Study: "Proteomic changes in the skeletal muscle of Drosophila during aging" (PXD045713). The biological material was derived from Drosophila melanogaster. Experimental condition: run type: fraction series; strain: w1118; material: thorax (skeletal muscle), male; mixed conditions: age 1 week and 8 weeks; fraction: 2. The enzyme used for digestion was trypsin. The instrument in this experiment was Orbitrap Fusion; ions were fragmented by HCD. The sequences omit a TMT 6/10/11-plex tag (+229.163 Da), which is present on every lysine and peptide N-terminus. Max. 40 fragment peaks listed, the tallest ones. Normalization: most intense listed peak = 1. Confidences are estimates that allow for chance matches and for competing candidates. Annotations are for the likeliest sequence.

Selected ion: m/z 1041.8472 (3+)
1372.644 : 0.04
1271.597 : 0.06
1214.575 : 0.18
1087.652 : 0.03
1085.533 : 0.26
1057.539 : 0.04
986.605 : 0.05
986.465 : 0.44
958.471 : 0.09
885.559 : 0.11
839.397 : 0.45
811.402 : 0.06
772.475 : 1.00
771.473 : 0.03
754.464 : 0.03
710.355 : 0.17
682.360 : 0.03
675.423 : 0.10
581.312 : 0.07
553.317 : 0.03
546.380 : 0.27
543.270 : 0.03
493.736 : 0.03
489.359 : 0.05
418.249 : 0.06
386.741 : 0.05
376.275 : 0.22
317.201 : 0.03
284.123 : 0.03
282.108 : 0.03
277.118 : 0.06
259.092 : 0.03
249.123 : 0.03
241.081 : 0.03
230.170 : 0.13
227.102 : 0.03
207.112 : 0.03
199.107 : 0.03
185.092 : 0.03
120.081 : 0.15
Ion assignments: F immonium = 120.081, int PE-CO = 199.107, int PE = 227.102, cleaved tag = 230.170, int EE-H2O = 241.081, int EF-CO = 249.123, int EE = 259.092, int EF = 277.118, int PEG = 284.123, b1 = 317.201, y1 = 376.275, y5(2+) = 386.741, b2 = 418.249, y2 = 489.359, y3 = 546.380, a3 = 553.317, b3 = 581.312, y4 = 675.423, a4 = 682.360, b4 = 710.355, y5-H2O = 754.464, y5 = 772.475, a5 = 811.402, b5 = 839.397, y6 = 885.559, a6 = 958.471, b6 = 986.465, y7 = 986.605, a7 = 1057.539, b7 = 1085.533, y8 = 1087.652, b8 = 1214.575, b9 = 1271.597, b10 = 1372.644
Sequence: STYEEFVEGTGSFEEDTTLPEGLK, probability 99%
Formula: C133[13C]8H213N27[15N]2O50 | Theoretical neutral mass: 3122.5225 Da | Mass error: -0.9 ppm | Intensity explained: 96% | Protein: AFG3 like matrix AAA peptidase subunit 2, isoform A (Afg3l2, Q8T4G5) | Location: 772-795 | Neutral mass: 3122.520 Da | Order not fixed by the main ion series: G11-D16